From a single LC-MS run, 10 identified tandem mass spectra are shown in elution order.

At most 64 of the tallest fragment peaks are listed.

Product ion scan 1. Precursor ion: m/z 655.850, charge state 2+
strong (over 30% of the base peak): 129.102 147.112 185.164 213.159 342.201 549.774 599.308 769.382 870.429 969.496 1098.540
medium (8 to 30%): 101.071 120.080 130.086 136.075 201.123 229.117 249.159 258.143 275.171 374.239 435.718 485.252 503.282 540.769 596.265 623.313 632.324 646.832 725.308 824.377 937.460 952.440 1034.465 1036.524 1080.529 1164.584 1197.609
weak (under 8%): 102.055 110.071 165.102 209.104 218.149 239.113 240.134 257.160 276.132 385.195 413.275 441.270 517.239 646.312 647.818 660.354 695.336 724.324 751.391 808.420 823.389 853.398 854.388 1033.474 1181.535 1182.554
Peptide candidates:
* IVEVTHEEVQK [very high, 99%]
Measured neutral mass: 1309.685 Da
Fragment assignments:
147.11 y1 +K
275.17 y2 +Q
374.24 y3 +V
503.28 y4 +E
632.32 y5 +E
769.38 y6 +H
385.20 y6 2+
870.43 y7 +T
435.72 y7 2+
969.50 y8 +V
485.25 y8 2+
1098.54 y9 +E
549.77 y9 2+
1197.61 y10 +V
599.31 y10 2+
213.16 b2 +IV
342.20 b3 +E
441.27 b4 +V
808.42 b7 +THE
937.46 b8 +E
1036.52 b9 +V
1164.58 b10 +Q
129.10 y1-H2O
130.09 y1-NH3
257.16 y2-H2O
258.14 y2-NH3
853.40 y7-NH3
1080.53 y9-H2O
540.77 y9-H2O 2+
185.16 a2
413.28 a4
201.12 int VT
229.12 int VE
239.11 int TH
101.07 immonium Q
102.06 immonium E
110.07 immonium H

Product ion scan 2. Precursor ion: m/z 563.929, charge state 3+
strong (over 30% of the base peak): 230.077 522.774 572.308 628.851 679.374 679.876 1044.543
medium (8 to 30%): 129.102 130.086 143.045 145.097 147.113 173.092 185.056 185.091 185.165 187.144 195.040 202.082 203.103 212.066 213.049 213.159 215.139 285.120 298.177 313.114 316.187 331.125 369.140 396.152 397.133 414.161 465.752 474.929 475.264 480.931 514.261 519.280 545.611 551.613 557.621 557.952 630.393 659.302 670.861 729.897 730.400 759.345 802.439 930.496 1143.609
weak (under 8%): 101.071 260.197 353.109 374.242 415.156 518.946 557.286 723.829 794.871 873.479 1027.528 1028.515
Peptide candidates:
* TAAETGDKQTDYSFR [high, 90%]
Measured neutral mass: 1688.765 Da
Fragment assignments:
659.30 y11 2+
723.83 y12 2+ +E
759.35 y13 2+ +A
794.87 y14 2+ +A
173.09 b2 +TA
145.10 a2
101.07 immonium Q

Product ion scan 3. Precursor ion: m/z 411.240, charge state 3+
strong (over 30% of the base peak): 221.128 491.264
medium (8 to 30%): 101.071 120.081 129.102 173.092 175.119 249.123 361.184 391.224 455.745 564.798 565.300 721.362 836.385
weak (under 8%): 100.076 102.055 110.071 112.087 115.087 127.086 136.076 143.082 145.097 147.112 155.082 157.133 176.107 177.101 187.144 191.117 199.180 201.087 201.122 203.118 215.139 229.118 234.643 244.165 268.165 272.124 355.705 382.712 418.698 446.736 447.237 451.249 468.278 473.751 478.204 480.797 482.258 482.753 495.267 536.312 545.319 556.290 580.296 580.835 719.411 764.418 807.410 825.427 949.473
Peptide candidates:
* AAELKEIMAKK [high, 90%]
Measured neutral mass: 1230.698 Da
Fragment assignments:
147.11 y1 +K
719.41 y6
480.80 y8 2+ +LK
545.32 y9 2+ +E
580.84 y10 2+ +A
143.08 b2 +AA
272.12 b3 +E
129.10 y1-H2O
536.31 y9-H2O 2+
115.09 a2
102.06 immonium E
Further peaks fit a co-eluting peptide: ATIIDPENHPK, 3+, precursor 412.22. Ions: b2 173.09, y2 244.17, y4 495.27, y6 721.36, y7 836.39, y8 949.47

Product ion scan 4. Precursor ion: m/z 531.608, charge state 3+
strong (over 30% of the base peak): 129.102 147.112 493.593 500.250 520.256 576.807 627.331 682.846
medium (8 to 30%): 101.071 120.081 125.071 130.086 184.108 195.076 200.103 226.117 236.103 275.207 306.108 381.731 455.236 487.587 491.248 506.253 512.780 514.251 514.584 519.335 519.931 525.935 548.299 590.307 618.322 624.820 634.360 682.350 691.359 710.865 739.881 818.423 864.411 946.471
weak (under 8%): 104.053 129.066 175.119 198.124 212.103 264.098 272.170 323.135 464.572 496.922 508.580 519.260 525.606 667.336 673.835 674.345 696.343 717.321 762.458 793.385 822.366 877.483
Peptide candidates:
* NPQTGAFDKDMLKK [very high, 99%]
Measured neutral mass: 1591.802 Da
Fragment assignments:
147.11 y1 +K
275.21 y2 +K
519.34 y4 +ML
634.36 y5 +D
762.46 y6 +K
381.73 y6 2+
877.48 y7 +D
512.78 y8 2+ +F
548.30 y9 2+ +A
576.81 y10 2+ +G
627.33 y11 2+ +T
691.36 y12 2+ +Q
739.88 y13 2+ +P
493.59 y13 3+
212.10 b2 +NP
129.10 y1-H2O
130.09 y1-NH3
618.32 y11-H2O 2+
682.35 y12-H2O 2+
682.85 y12-NH3 2+
195.08 b2-NH3
323.14 b3-NH3
184.11 a2
525.61 prec-H2O 3+
525.94 prec-NH3 3+
129.07 int GA
198.12 int PQ-CO
226.12 int PQ
101.07 immonium Q
104.05 immonium M
120.08 immonium F

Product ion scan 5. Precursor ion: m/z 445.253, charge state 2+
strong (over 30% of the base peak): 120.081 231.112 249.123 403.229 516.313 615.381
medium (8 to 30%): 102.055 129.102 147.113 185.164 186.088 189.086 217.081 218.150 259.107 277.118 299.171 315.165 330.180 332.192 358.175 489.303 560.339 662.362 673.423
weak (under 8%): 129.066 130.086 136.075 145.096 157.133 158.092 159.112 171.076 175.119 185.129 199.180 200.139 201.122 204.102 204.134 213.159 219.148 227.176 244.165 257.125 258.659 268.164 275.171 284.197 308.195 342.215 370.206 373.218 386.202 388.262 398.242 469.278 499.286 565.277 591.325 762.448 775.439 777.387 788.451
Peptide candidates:
* TDLATLAGK [high, 90%]
Measured neutral mass: 888.491 Da
Fragment assignments:
147.11 y1 +K
204.13 y2 +G
275.17 y3 +A
489.30 y5 +TL
560.34 y6 +A
673.42 y7 +L
788.45 y8 +D
217.08 b2 +TD
129.10 y1-H2O
130.09 y1-NH3
189.09 a2
Further peaks fit a co-eluting peptide: EFVLANAK, 2+, precursor 446.25. Ions: y2 218.15, b2 277.12, y3 332.19, y4 403.23, y5 516.31, y6 615.38, y7 762.45

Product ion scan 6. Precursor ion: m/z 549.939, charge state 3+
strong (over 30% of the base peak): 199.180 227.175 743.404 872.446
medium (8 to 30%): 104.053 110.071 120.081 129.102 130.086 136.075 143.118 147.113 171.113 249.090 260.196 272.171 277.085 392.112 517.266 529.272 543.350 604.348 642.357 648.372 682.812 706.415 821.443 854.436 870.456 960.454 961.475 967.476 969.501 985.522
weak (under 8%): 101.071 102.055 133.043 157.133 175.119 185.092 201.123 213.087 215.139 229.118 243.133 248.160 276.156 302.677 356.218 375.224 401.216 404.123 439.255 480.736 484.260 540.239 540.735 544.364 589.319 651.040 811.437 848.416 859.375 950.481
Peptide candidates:
* VAIC[Carbamidomethyl]DQLEDPKMTK [high, 90%]
Measured neutral mass: 1646.795 Da
Fragment assignments:
147.11 y1 +K
248.16 y2 +T
604.35 y5 +PKM
302.68 y5 2+
848.42 y7 +ED
682.81 y11 2+
171.11 b2 +VA
129.10 y1-H2O
130.09 y1-NH3
143.12 a2
101.07 immonium Q
102.06 immonium E
104.05 immonium M
133.04 immonium C(cam)
Further peaks fit a co-eluting peptide: ILETIQEPR, 2+, precursor 549.81. Ions: y1 175.12, b2 227.18, y2 272.17, b3 356.22, y3 401.22, y4 529.27, y5 642.36, y6 743.40, y7 872.45

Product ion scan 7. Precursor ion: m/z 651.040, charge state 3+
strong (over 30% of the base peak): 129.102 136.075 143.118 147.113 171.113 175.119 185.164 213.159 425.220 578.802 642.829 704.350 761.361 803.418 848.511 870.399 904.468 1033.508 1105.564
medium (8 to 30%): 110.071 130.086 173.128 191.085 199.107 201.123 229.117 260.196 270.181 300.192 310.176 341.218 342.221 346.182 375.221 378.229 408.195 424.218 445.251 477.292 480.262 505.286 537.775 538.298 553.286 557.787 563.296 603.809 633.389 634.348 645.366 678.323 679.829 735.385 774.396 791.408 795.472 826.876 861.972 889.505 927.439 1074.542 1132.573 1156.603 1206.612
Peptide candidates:
* LVLRPSEISNSPEVVRR [high, 90%]
Measured neutral mass: 1950.098 Da
Fragment assignments:
175.12 y1 +R
378.23 y6 2+
735.39 y13 2+
213.16 b2 +LV
795.47 b7
185.16 a2
645.37 prec-NH3 3+

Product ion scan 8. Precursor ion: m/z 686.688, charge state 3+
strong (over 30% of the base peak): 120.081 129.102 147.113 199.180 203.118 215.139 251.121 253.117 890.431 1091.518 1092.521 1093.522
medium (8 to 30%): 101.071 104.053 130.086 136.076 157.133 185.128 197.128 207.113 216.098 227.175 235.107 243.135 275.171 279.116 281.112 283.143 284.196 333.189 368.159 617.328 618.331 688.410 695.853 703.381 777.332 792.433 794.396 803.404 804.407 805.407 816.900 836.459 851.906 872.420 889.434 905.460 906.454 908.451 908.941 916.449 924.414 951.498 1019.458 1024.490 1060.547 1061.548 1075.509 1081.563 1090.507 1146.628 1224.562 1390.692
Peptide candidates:
* IIAQGNAPLNDDGTFIRDK [high, 90%]
Protein: DNA-directed RNA polymerase subunit beta (rpoB, A0A4Q5HJ40)
Measured neutral mass: 2057.042 Da
Fragment assignments:
147.11 y1 +K
836.46 y7
1390.69 y12
695.85 y12 2+
816.90 y15 2+ +GNA
916.45 y17 2+ +AQ
227.18 b2 +II
129.10 y1-H2O
130.09 y1-NH3
872.42 y16-NH3 2+
199.18 a2
101.07 immonium Q
120.08 immonium F

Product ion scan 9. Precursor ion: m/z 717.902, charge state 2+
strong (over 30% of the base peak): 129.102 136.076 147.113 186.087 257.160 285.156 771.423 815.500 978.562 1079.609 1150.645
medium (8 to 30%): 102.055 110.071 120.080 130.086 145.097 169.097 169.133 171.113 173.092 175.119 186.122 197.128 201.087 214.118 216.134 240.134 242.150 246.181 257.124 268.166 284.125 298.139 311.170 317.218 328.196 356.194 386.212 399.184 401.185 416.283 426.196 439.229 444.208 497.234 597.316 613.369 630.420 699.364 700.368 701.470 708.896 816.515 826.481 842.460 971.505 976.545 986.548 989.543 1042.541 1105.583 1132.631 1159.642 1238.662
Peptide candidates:
* AGGVATYNATLVAVK [very high, 99%]
Measured neutral mass: 1433.789 Da
Fragment assignments:
147.11 y1 +K
246.18 y2 +V
317.22 y3 +A
416.28 y4 +V
630.42 y6 +TL
815.50 y8 +NA
978.56 y9 +Y
1079.61 y10 +T
1150.65 y11 +A
186.09 b3 +AGG
285.16 b4 +V
356.19 b5 +A
129.10 y1-H2O
130.09 y1-NH3
1132.63 y11-H2O
439.23 b6-H2O
257.16 a4
328.20 a5
708.90 prec-H2O 2+
214.12 int GGV
136.08 immonium Y
Further peaks fit a co-eluting peptide: ATEAAAPAETPVAEAPVVEEAK, 3+, precursor 717.70. Ions: b2 173.09, b5 444.21, y7 771.42, y8 842.46, y9 971.51, y10 1042.54, y12 1238.66

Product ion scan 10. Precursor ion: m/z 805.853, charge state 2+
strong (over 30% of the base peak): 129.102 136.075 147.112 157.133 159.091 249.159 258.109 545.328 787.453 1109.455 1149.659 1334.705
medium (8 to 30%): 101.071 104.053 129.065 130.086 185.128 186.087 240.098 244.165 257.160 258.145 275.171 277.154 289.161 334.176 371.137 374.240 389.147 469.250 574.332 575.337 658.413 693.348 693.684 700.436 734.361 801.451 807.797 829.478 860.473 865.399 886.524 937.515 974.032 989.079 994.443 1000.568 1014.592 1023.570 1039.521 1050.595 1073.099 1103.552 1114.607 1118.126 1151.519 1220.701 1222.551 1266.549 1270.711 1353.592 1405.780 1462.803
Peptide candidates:
* EQMLDEMC[Carbamidomethyl]ATLGGR [very high, 99%]
Measured neutral mass: 1609.691 Da
Fragment assignments:
289.16 y3 +GGR
574.33 y6 +ATL
734.36 y7 +C[Carbamidomethyl]
865.40 y8 +M
994.44 y9 +E
1222.55 y11 +LD
1353.59 y12 +M
258.11 b2 +EQ
389.15 b3 +M
240.10 b2-H2O
371.14 b3-H2O
101.07 immonium Q
104.05 immonium M
Further peaks fit a co-eluting peptide: IYGYNNVEIPSTLK, 2+, precursor 805.93. Ions: y1 147.11, b2 277.15, b3 334.18, y5 545.33, y6 658.41, y7 787.45, y8 886.52, y9 1000.57, y10 1114.61

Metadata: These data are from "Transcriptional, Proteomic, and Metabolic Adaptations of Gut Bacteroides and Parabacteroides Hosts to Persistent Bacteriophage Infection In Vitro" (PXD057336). Pellets and lyophilized supernatants were lysed in SDS/TEAB, reduced with DTT, alkylated with IAA and trypsin-digested on S-Trap columns. 1D nanoLC-MS/MS ran on a 75 cm C18 column with a 140 min gradient on an Orbitrap Exploris 480, top-15 DDA. The protein sample was treated with trypsin for digestion. Spectra from Orbitrap Exploris 480, fragmentation method HCD.